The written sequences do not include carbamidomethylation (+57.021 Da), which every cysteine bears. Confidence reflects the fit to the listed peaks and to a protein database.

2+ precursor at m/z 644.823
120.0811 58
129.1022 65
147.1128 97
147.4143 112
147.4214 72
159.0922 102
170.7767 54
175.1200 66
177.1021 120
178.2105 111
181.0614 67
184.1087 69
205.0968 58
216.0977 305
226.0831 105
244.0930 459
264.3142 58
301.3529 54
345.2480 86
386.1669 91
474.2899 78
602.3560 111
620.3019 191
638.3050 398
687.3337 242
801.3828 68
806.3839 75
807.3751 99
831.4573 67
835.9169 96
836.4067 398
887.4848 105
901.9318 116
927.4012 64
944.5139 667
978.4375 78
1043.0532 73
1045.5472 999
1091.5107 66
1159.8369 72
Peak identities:
1045.5472: y11
944.5139: y10
244.0930: b2
216.0977: a2
226.0831: b2-H2O
887.4848: y9
147.1128: y1
345.2480: y3
474.2899: y4
129.1022: y1-H2O
Suggested sequence: NETGGGEGIEVVK (99%)
Mods: none
Chemical formula: C53H89N15O22
Calculated monoisotopic mass: 1287.6307 Da
Share of listed intensity explained: 47%
Backbone bonds with an ion: 6 of 12
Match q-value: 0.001
Protein match: Phosphatidylinositol transfer protein alpha isoform (LOC113494437, A0A7E5VJR5)
Residues: 31-43
Species: Trichoplusia ni
Measured neutral mass: 1287.631 Da
Order not shown by the fragments: N1-E2, G5-I9

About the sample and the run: The study's record names Spodoptera frugiperda and Trichoplusia ni. Experimental condition: strain: High Five; material: cells; extract: tryptic peptides, high pH reversed-phase prefractionated; method: MaxQuant Andromeda peak list, HCD FTMS. The digest was prepared with trypsin. Fragments with a clear isotope pattern were recalculated as singly charged ions.